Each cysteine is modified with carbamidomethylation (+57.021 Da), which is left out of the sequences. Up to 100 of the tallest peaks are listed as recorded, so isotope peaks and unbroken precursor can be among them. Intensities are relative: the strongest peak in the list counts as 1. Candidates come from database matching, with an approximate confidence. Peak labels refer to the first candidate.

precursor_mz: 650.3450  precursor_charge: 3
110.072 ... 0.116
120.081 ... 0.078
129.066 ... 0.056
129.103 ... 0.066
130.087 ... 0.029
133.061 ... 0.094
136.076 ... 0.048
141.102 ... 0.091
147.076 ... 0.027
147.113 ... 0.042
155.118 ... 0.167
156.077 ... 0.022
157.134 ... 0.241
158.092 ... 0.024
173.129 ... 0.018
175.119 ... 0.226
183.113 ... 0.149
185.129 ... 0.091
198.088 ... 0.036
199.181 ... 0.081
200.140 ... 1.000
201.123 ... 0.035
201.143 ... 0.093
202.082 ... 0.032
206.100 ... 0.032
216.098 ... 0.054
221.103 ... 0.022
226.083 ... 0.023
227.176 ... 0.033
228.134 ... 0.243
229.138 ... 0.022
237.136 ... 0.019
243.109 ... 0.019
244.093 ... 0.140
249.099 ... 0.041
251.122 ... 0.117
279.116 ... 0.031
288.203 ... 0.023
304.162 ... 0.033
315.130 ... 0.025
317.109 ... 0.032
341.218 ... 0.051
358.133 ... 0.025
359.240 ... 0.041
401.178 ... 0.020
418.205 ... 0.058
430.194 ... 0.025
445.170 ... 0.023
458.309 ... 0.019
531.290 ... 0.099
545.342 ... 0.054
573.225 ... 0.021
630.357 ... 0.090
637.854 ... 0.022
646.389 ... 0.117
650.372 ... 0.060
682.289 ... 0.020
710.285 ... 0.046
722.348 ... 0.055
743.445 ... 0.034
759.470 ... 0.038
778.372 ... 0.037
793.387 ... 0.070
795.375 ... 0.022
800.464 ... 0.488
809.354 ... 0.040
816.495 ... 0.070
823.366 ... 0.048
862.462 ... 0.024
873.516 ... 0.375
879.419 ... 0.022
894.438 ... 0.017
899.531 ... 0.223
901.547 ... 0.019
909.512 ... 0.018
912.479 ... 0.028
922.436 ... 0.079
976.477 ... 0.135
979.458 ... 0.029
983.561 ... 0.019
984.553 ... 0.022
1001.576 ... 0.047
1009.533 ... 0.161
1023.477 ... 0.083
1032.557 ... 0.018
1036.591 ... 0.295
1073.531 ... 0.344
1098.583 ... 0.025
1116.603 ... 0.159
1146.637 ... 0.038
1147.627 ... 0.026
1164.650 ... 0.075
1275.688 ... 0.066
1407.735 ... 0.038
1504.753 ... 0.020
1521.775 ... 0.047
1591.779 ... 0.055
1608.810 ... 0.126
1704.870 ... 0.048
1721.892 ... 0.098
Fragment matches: 110.072 [H immonium] | 158.092 [y1-NH3] | 173.129 [int(LS-CO)] | 175.119 [y1] | 183.113 [int(LS-H2O)] | 199.181 [int(IL-CO)] | 200.140 [a2] | 201.123 [int(LS)] | 201.143 [a2 isotope] | 202.082 [int(SN)] | 216.098 [int(DQ-CO)] | 227.176 [int(IL)] | 228.134 [b2] | 229.138 [b2 isotope] | 237.136 [int(HV)] | 244.093 [int(DQ)] | 304.162 [y2] | 317.109 [int(SND)] | 341.218 [b3] | 358.133 [int(NDQ)] | 401.178 [y3-NH3] | 418.205 [y3] | 430.194 [int(LSND)] | 445.170 [int(SNDQ)] | 531.290 [y4] | 630.357 [y5] | 637.854 [y11-H2O++] | 743.445 [y6] | 800.464 [y7] | 899.531 [y8] | 1036.591 [y9] | 1146.637 [y10-H2O] | 1164.650 [y10] | 1275.688 [y11-NH3] | 1407.735 [y12] | 1504.753 [y13-NH3] | 1521.775 [y13] | 1591.779 [y14-NH3] | 1608.810 [y14] | 1704.870 [y15-NH3] | 1721.892 [y15]
Best hit: NILSNDQQHVGLVLNER
Posterior probability: 99%
Alternative assignments: none found
Mods: none | Molecular formula: C82H137N27O28 | Mass error: +0.3 ppm | Share of listed intensity explained: 54% | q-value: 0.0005 | Protein: Protein BCCIP homolog (LOC118270656, A0A2H1X1Z7) | Position in protein: 157-173 | Neutral mass: 1948.013 Da | Stretches of unproven order: N1-I2, D6-Q7

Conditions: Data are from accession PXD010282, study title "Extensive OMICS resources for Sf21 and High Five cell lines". The study covers Spodoptera frugiperda and Trichoplusia ni. Sample conditions: strain: Sf21; material: cells; extract: tryptic peptides, high pH reversed-phase prefractionated; method: MaxQuant Andromeda peak list, HCD FTMS. enzyme=trypsin. Fragments with a clear isotope pattern were recalculated as singly charged ions.